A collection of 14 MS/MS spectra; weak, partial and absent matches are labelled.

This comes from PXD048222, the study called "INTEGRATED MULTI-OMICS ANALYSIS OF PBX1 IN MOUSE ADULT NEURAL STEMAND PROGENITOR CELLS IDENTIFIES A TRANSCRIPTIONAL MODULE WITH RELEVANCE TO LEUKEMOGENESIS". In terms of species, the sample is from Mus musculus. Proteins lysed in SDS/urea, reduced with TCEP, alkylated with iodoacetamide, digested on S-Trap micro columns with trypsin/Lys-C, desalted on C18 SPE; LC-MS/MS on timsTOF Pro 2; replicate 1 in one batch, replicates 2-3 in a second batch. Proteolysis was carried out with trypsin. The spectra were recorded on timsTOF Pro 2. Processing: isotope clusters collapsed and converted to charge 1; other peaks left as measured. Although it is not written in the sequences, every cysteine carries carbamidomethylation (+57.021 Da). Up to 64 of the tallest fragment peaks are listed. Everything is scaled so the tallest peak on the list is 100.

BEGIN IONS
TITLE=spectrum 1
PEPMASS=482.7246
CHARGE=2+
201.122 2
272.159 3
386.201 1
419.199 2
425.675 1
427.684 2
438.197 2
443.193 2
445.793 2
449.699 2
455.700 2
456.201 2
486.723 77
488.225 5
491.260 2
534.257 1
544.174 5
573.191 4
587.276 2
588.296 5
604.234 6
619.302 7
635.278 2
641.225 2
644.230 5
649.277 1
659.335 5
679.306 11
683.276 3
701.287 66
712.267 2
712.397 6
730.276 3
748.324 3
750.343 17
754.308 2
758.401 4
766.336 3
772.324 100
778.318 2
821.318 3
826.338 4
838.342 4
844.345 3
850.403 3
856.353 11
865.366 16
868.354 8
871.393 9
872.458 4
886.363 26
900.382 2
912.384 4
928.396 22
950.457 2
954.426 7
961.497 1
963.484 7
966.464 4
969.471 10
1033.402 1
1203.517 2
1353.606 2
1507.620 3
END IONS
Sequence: VDMESQQK
Probability correct: 0.70
Next best: none of these, probability 0.30
Precursor neutral mass: 963.435 Da
Matched peaks: 386.201 y3-NH3, 619.302 y5, 750.343 y6, 865.366 y7

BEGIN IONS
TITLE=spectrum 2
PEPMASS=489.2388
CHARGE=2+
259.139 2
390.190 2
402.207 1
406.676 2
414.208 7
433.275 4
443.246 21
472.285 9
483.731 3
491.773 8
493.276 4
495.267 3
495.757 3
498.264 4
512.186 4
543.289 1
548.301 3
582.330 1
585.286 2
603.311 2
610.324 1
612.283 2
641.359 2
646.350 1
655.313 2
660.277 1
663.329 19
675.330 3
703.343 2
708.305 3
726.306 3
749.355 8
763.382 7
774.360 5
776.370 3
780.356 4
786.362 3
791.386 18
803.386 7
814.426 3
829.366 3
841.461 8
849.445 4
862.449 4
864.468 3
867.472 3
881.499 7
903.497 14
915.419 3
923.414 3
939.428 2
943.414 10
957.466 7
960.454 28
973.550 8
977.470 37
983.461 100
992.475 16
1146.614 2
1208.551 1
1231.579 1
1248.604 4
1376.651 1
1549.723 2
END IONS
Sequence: WQDDTGKK
Probability correct: 0.80
Next best: none of these, probability 0.20
Precursor neutral mass: 976.463 Da
Matched peaks: 433.275 y4, 548.301 y5, 663.329 y6, 774.360 y7-NH3, 791.386 y7, 977.470 precursor

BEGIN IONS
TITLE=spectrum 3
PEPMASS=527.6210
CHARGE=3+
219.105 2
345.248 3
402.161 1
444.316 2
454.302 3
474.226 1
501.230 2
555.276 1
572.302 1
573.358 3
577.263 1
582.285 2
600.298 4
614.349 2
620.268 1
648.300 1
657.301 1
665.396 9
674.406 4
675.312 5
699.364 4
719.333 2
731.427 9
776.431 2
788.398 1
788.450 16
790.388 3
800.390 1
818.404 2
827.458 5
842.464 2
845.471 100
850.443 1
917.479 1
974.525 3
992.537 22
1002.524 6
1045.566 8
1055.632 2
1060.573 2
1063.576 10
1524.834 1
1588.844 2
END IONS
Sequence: KMDAAGTLQPNPPLK
Probability correct: 0.90
Next best: n/a
Precursor mass error: +1.2 ppm
Precursor neutral mass: 1579.841 Da
Residues the ladder does not order: K1-T7, P10-N11, P12-K15
Matched peaks: 454.302 y4, 555.276 b11-H2O++, 657.301 b7-H2O, 665.396 y6, 675.312 b7, 776.431 y7-NH3, 788.398 b8

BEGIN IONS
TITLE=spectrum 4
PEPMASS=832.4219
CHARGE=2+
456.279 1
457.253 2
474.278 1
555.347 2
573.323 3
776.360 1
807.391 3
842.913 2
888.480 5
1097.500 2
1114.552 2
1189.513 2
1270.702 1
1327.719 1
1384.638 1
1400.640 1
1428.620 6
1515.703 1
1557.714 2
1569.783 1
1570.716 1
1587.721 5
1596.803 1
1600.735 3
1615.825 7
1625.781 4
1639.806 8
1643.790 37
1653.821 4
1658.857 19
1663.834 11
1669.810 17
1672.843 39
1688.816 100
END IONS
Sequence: QSM(+15.99)VNSLPAFPTDIK
Probability correct: 0.60
Next best: none of these, probability 0.40
Precursor neutral mass: 1662.829 Da
Matched peaks: 573.323 y5, 776.360 b7, 888.480 y8, 1663.834 precursor

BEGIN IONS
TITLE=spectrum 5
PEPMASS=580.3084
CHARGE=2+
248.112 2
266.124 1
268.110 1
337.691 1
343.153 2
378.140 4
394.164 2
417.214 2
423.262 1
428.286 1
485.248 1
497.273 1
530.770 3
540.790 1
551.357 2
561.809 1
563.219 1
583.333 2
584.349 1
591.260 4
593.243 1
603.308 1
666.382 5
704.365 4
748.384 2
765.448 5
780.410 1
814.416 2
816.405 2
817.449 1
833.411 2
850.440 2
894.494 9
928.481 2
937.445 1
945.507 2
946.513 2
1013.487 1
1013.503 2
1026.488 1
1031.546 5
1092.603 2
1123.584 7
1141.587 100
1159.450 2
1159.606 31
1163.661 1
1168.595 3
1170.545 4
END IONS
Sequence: QHEVDKLYK
Probability correct: 0.99
Next best: n/a
Precursor mass error: -0.9 ppm
Precursor neutral mass: 1158.602 Da
Residues the ladder does not order: none
Matched peaks: 248.112 b2-H2O, 266.124 b2, 378.140 b3-NH3, 417.214 b7-NH3++, 423.262 y3, 551.357 y4, 591.260 b5-H2O, 666.382 y5, 765.448 y6, 833.411 b7-NH3, 850.440 b7, 894.494 y7, 1013.503 b8, 1031.546 y8, 1159.606 precursor

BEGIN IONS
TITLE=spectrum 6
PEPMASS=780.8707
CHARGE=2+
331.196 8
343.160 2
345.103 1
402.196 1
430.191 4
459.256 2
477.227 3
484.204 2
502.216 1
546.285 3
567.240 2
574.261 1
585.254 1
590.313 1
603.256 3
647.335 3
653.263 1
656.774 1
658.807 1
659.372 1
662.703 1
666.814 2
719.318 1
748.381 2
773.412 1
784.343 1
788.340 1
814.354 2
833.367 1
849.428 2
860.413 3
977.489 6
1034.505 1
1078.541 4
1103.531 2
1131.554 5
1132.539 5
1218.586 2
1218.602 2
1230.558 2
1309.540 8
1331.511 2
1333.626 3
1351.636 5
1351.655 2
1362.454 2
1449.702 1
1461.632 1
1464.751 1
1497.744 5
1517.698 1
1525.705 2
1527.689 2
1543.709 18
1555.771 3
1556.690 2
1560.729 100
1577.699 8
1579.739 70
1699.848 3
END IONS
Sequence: LDNSPNM(+15.99)NISQPSK
Probability correct: 0.90
Next best: n/a
Precursor mass error: +1.2 ppm
Precursor neutral mass: 1559.727 Da
Residues the ladder does not order: L1-D2, N6-M7, P12-K14
Matched peaks: 331.196 y3, 343.160 b3, 402.196 a4, 430.191 b4, 459.256 y4, 546.285 y5, 659.372 y6, 666.814 y12++, 773.412 y7, 788.340 b7, 1034.505 y9, 1131.554 y10, 1218.586 y11, 1230.558 b11, 1560.729 precursor

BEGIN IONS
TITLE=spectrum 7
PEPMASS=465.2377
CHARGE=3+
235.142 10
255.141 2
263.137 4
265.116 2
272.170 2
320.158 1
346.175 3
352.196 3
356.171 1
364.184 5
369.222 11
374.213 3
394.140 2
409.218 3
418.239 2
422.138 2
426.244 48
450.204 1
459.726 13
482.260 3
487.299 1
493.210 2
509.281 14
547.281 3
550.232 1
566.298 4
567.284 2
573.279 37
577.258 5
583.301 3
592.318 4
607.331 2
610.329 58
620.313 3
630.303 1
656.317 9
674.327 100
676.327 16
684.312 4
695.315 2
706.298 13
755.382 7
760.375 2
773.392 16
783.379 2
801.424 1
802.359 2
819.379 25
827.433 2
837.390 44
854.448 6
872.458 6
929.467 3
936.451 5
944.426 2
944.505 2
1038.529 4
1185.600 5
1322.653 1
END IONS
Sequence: AHFPNPRPDTNK
Probability correct: 0.90
Next best: n/a
Precursor mass error: +1.0 ppm
Precursor neutral mass: 1392.691 Da
Residues the ladder does not order: P4-N5, P6-T10, N11-K12
Matched peaks: 356.171 b3, 550.232 b5-NH3, 567.284 b10++, 827.433 y7, 1038.529 y9, 1185.600 y10, 1322.653 y11

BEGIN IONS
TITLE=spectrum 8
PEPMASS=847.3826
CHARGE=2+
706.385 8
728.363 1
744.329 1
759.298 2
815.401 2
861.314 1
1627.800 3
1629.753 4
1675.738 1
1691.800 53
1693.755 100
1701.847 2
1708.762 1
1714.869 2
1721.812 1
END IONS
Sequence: MTIM(+15.99)EQKYEGEYR
Probability correct: 0.30
Next best: M(+15.99)TIMEQKYEGEYR, probability 0.25; none of these, probability 0.45
These differ only in where the modification sits.
Precursor neutral mass: 1692.751 Da
Matched peaks (top candidate): 1693.755 precursor

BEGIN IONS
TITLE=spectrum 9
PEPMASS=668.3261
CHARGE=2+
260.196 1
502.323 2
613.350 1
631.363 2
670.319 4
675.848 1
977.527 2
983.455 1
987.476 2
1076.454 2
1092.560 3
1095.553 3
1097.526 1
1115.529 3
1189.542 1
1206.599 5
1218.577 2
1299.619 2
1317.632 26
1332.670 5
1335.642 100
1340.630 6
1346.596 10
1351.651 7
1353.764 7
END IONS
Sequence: ENDSMKEELLK
Probability correct: 0.90
Next best: n/a
Precursor mass error: -0.8 ppm
Precursor neutral mass: 1334.638 Da
Residues the ladder does not order: S4-K6, E8-L9
Matched peaks: 260.196 y2, 502.323 y4, 613.350 y5-H2O, 631.363 y5, 977.527 y8, 1076.454 b9, 1092.560 y9, 1189.542 b10, 1206.599 y10, 1335.642 precursor

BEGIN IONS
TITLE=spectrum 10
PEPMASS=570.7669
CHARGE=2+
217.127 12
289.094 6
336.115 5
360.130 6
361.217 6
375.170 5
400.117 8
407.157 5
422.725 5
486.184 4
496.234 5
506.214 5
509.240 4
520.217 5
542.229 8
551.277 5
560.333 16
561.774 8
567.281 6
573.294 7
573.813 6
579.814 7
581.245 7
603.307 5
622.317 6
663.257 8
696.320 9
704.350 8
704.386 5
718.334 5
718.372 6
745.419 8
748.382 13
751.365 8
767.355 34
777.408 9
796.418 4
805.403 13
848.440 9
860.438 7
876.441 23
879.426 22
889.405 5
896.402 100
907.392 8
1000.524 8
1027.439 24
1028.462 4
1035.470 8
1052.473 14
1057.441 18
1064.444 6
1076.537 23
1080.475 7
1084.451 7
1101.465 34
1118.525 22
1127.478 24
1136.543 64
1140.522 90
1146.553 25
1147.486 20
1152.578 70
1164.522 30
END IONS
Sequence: LMEAM(+15.99)SEVKS
Probability correct: 0.99
Next best: n/a
Precursor mass error: -0.9 ppm
Precursor neutral mass: 1139.519 Da
Residues the ladder does not order: M5-V8
Matched peaks: 509.240 b9-H2O++, 696.320 y6, 767.355 y7, 896.402 y8, 907.392 b8, 1027.439 y9, 1035.470 b9, 1140.522 precursor

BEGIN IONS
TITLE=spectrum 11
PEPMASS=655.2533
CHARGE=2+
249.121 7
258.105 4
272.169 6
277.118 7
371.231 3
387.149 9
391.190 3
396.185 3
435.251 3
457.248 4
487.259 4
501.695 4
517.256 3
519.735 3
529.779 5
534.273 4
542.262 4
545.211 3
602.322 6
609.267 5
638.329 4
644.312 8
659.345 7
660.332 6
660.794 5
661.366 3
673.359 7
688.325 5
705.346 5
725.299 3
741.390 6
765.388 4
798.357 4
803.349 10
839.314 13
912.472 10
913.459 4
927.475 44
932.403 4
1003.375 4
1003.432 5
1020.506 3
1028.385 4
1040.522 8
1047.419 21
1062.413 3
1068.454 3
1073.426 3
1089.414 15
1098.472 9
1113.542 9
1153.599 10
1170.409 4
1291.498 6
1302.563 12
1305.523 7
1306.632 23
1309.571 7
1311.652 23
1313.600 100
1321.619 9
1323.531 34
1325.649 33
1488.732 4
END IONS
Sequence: GYSYDDSMESR
Probability correct: 0.90
Next best: n/a
Precursor mass error: -0.6 ppm
Precursor neutral mass: 1308.492 Da
Residues the ladder does not order: G1-Y2, S7-M8, E9-R11
Matched peaks: 391.190 y3, 501.695 y8++, 545.211 y9++, 609.267 y5, 839.314 y7, 1089.414 y9

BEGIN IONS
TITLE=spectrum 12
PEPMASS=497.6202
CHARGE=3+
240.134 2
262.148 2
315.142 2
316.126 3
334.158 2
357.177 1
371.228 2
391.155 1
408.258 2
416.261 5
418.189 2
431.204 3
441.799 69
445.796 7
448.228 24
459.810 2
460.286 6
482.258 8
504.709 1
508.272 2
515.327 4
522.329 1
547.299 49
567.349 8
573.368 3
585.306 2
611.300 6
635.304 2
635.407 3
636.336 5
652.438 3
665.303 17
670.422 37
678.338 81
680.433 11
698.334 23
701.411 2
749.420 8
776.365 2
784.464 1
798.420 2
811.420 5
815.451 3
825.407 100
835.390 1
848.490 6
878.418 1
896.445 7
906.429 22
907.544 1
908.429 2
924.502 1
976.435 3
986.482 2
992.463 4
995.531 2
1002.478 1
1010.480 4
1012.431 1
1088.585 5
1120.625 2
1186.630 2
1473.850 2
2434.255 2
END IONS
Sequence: LEKPVLLSEFSTK
Probability correct: 0.90
Next best: n/a
Precursor mass error: -0.3 ppm
Precursor neutral mass: 1489.839 Da
Residues the ladder does not order: L1-K3, P4-V5, F10-K13
Matched peaks: 371.228 b3, 482.258 y4, 567.349 b5, 611.300 y5, 652.438 a6, 680.433 b6, 698.334 y6, 811.420 y7, 924.502 y8, 1120.625 y10

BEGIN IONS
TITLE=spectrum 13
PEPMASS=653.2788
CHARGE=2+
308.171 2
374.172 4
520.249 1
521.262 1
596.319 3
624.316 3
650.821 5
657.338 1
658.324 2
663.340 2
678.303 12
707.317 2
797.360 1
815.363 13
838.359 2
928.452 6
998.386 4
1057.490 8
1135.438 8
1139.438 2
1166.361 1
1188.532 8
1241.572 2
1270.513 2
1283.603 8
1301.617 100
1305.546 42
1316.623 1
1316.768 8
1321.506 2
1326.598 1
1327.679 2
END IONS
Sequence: GLHCMCTVGDR
Probability correct: 0.90
Next best: n/a
Precursor mass error: +0.5 ppm
Precursor neutral mass: 1304.543 Da
Residues the ladder does not order: G1-L2, C6-R11
Matched peaks: 308.171 b3, 707.317 y6, 838.359 y7, 998.386 y8, 1135.438 y9, 1305.546 precursor

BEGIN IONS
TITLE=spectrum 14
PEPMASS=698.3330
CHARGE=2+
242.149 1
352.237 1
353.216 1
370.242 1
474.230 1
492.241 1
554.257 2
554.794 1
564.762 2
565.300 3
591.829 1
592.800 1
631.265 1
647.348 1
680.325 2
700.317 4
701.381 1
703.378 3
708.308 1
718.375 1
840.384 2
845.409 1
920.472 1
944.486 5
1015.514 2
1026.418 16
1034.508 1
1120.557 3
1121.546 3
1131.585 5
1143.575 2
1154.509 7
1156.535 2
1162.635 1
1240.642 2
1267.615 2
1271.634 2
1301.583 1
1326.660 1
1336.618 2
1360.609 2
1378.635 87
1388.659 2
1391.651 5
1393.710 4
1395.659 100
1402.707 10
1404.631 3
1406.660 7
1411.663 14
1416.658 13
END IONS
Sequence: QIKPDMESYER
Probability correct: 0.90
Next best: n/a
Precursor mass error: +1.0 ppm
Precursor neutral mass: 1394.651 Da
Residues the ladder does not order: P4-E7, S8-R11
Matched peaks: 242.149 b2, 352.237 b3-H2O, 353.216 b3-NH3, 370.242 b3, 554.257 y4, 565.300 b5-NH3, 1026.418 y8, 1154.509 y9, 1267.615 y10, 1395.659 precursor